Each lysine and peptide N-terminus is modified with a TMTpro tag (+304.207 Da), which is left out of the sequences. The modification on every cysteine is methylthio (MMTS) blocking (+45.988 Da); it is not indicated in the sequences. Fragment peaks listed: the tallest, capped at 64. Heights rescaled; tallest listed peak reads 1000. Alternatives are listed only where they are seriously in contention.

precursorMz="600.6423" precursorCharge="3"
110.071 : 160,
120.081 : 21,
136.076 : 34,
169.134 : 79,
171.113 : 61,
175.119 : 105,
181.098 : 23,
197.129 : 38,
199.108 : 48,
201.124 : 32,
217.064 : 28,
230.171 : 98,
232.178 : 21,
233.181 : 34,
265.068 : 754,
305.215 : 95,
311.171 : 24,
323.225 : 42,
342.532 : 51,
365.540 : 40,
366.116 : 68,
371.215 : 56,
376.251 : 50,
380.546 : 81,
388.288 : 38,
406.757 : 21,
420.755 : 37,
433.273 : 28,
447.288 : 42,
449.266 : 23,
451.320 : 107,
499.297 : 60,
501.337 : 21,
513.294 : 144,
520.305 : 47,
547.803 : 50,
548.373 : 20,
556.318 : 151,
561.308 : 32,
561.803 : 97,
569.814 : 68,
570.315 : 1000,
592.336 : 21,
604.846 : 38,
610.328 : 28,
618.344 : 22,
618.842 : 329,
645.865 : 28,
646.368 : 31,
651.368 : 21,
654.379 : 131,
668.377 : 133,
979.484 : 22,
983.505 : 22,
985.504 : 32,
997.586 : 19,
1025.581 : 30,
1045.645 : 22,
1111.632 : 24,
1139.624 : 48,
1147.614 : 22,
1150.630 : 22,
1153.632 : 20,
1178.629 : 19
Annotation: y2 +PC at 265.068, y3 +T at 366.116, b4++ at 420.755, b5++ +G at 449.266, b6 +Q at 1025.581, b6++ at 513.294, b7 +N at 1139.624, b7++ at 570.315, b8++ +P at 618.842, b9++ +V at 668.377, b7-H2O++ at 561.308, b7-NH3++ at 561.803, b8-NH3++ at 610.328, a6 at 997.586, a7 at 1111.632, PV-CO internal at 169.134, TP-CO internal at 171.113, TP-H2O internal at 181.098, PV internal at 197.129, TP internal at 199.108, VT internal at 201.124, NPV internal at 311.171, Imm-H at 110.071, tag ion at 305.215
Candidate sequences:
* RELHGQNPVVTPC, 0.99
Chemical formula: C70[13C]7H127N21[15N]2O22S2
Monoisotopic mass: 1798.9143 Da
Species: Homo sapiens
Order taken from the database: R1-H4, P12-C13

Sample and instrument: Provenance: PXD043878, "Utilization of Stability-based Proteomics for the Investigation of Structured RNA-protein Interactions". The biological material was derived from Homo sapiens. Protease: trypsin. The instrument in this experiment was Orbitrap Exploris 480; ions were fragmented by HCD.